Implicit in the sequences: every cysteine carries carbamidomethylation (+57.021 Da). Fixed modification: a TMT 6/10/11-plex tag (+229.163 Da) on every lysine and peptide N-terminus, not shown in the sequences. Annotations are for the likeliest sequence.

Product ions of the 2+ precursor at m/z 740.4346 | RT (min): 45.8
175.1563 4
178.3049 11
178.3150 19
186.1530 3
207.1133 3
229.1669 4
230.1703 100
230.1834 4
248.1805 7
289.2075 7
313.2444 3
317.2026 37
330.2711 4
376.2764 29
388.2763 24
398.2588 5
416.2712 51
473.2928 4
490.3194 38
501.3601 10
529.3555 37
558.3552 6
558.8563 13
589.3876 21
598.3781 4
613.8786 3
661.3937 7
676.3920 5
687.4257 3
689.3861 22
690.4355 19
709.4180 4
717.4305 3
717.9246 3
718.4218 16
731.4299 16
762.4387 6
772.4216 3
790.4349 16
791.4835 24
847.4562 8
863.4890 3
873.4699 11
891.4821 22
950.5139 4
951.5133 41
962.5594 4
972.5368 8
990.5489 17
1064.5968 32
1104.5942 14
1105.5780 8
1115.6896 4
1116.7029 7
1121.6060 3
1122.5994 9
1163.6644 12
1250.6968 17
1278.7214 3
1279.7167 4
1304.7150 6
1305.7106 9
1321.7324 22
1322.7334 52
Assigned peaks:
y1+ 376.2764
y2+ 490.3194
y3+ 589.3876
y4+ 690.4355
y5+ 791.4835
y6+ 951.5133
y7+ 1064.5968
y8+ 1163.6644
b1+ 317.2026
b2+ 416.2712
b3+ 529.3555
b4+ 689.3861
b5+ 790.4349
b6+ 891.4821
b7+ 990.5489
b8+ 1104.5942
y2-NH3+ 473.2928
b2-H2O+ 398.2588
b5-H2O+ 772.4216
b6-H2O+ 873.4699
b7-H2O+ 972.5368
a1+ 289.2075
a2+ 388.2763
a3+ 501.3601
a4+ 661.3937
a5+ 762.4387
a6+ 863.4890
a7+ 962.5594
parent-H2O++ 731.4299
cleaved tag 230.1703
Top hit: SVICTTVNK
Posterior probability: 99%
Elemental formula: C58[13C]8H116N14[15N]2O19S | Bonds covered: 8 of 8 | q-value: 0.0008 | Termini: one end was not made by the enzyme

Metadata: In terms of species, the sample is from Arabidopsis thaliana. Recorded for this sample: strain: Col-4; material: seedlings; genotype: wild type; medium: half-strength Murashige and Skoog, 1% sucrose, agar; fraction: 5. Protein digestion was performed with trypsin. Mass spectrometer: Orbitrap Fusion Lumos. Fragmentation method: HCD.